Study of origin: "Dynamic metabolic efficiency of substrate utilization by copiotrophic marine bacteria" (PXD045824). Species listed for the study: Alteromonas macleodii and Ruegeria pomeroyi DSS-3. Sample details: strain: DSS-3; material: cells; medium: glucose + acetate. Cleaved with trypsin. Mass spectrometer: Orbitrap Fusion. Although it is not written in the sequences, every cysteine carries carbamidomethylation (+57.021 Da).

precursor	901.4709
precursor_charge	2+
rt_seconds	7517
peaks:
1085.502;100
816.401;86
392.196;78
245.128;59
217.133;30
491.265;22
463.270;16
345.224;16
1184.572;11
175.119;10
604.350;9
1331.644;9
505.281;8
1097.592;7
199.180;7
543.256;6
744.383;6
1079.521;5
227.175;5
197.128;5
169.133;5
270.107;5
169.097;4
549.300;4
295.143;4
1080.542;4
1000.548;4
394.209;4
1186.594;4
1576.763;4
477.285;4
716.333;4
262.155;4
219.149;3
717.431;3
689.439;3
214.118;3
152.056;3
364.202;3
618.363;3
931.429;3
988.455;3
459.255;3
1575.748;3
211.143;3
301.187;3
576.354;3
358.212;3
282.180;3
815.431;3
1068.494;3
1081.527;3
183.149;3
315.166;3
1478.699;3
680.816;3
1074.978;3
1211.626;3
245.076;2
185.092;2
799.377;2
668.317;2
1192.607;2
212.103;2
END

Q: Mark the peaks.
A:
  1085.502 y11
  816.401 y8
  392.196 internal PFF
  245.128 internal PF
  217.133 internal PF-CO
  491.265 internal PFFV
  345.224 y3
  1184.572 y12
  175.119 y1
  1331.644 y13
  505.281 internal LPFF
  199.180 a2
  543.256 y11^2+
  227.175 b2
  197.128 internal VP
  169.133 internal VP-CO
  270.107 internal PGD
  169.097 internal PA
  295.143 internal FF
  394.209 internal FFV
  1576.763 y15 13C
  717.431 b6
  689.439 a6
  618.363 b5
  931.429 y9
  988.455 y10
  1575.748 y15
  211.143 internal LP
  358.212 internal LPF
  183.149 internal LP-CO
  1478.699 y14
  799.377 y8-NH3

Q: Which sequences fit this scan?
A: LLPFFVPGDPAMGDAVR (prob. 0.99)

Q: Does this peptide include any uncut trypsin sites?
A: There are none.